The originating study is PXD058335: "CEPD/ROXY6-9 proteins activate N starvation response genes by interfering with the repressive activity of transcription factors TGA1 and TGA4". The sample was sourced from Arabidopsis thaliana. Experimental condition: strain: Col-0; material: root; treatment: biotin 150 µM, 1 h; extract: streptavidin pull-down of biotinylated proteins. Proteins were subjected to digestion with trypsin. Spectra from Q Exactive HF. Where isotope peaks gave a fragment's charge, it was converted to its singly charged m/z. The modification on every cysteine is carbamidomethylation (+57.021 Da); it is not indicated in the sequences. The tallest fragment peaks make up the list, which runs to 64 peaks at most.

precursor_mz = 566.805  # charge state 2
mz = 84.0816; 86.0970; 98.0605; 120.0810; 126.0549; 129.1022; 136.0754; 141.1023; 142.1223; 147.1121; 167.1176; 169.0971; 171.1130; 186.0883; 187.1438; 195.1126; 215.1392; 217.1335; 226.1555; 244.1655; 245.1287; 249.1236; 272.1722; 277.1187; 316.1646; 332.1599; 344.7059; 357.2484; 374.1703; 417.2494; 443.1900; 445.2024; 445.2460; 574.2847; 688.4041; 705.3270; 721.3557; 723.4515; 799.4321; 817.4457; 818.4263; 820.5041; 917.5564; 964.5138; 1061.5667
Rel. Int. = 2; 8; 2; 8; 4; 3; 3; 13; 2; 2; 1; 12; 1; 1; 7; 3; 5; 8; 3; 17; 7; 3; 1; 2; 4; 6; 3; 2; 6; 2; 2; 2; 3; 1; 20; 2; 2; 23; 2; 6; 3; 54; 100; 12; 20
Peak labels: 147.1121 [y1+]; 244.1655 [y2+]; 357.2484 [y3+]; 688.4041 [y6+]; 344.7059 [y6++]; 817.4457 [y7+]; 964.5138 [y8+]; 1061.5667 [y9+]; 169.0971 [b2+]; 316.1646 [b3+]; 445.2024 [b4+]; 705.3270 [b6+]; 129.1022 [y1-H2O+]; 226.1555 [y2-H2O+]; 799.4321 [y7-H2O+]; 141.1023 [a2+]; 332.1599 [int(PYA)]; 374.1703 [int(PFE)]; 445.2460 [int(PYAL)]; 84.0816 [immonium K-NH3]; 86.0970 [immonium L/I]; 120.0810 [immonium F]; 136.0754 [immonium Y]
Peptide matches:
- APFEPYALPK (confidence 0.99)
Formula: C56H81N11O14 | Cleavages seen: 8 of 9 | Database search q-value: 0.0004 | Measured neutral mass: 1131.595 Da | Order taken from the database: P5-Y6